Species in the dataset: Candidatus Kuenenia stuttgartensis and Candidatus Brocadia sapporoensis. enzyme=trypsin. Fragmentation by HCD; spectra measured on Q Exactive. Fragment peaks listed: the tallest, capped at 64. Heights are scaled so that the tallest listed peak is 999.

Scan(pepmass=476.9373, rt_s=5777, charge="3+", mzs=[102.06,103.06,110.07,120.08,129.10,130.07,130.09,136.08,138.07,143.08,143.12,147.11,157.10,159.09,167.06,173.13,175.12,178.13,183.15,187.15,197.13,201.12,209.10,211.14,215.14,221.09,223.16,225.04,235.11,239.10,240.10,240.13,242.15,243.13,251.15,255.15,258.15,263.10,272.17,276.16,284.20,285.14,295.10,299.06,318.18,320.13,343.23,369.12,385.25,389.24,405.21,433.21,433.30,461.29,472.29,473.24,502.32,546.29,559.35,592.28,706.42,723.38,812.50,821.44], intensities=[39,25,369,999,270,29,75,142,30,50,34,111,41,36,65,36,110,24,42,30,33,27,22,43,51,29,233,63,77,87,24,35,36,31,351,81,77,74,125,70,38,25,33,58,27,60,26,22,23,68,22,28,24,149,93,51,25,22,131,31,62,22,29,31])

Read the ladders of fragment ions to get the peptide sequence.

Precursor m/z 476.9373 at 3+ works out to 1427.790 Da neutral mass.

y series, C-terminal end first, starting from the mass of water plus a proton (19.018):
y1 147.11: +128.09 = K
y2 276.16: +129.05 = E
y3 389.24: +113.08 = L/I
y4 502.32: +113.08 = L/I
y5 559.35: +57.03 = G
y6 706.42: +147.07 = F
y7 821.44: +115.02 = D
Difference between MH+ and the last y ion: 607.36 = residues not identified by this step

With a proton (1.007) as the starting point, the b ladder from the N-terminus reads:
b2 251.15: +250.14 = tentatively H + L/I, order unknown
b4 461.29: +210.14 = tentatively L/I + P, order unknown
b6 723.38: +262.09 = tentatively D + F, or M + M, order unknown

Across the two ladders, b 461.29 to the complement of y 821.44: 147.07 = F

What the steps support is <gap 250.14><gap 210.14>FDFGLLEK; they leave the rest open. Mass does not tell L from I, so L stands for either.

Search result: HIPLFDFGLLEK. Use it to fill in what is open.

HI accounts for the 250.14 gap (calc. 250.143).
PL accounts for the 210.14 gap (calc. 210.137).
The peptide's calculated mass is 1427.781 Da.

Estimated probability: 0.99
Peak assignments: 147.11 = y1, 276.16 = y2, 389.24 = y3, 502.32 = y4, 559.35 = y5, 706.42 = y6, 821.44 = y7, 251.15 = b2, 461.29 = b4, 723.38 = b6, 129.10 = y1-H2O, 130.09 = y1-NH3, 258.15 = y2-H2O, 130.07 = y2-NH3^2, 223.16 = a2, 433.30 = a4, 183.15 = int(IP-CO), 211.14 = int(IP), 215.14 = int(LE-CO), 235.11 = int(FD-CO), 243.13 = int(LE), 263.10 = int(FD), 284.20 = int(GLL), 318.18 = int(FGL), 320.13 = int(DFG), 433.21 = int(DFGL), 473.24 = int(PLFD), 102.06 = Imm-E, 110.07 = Imm-H, 120.08 = Imm-F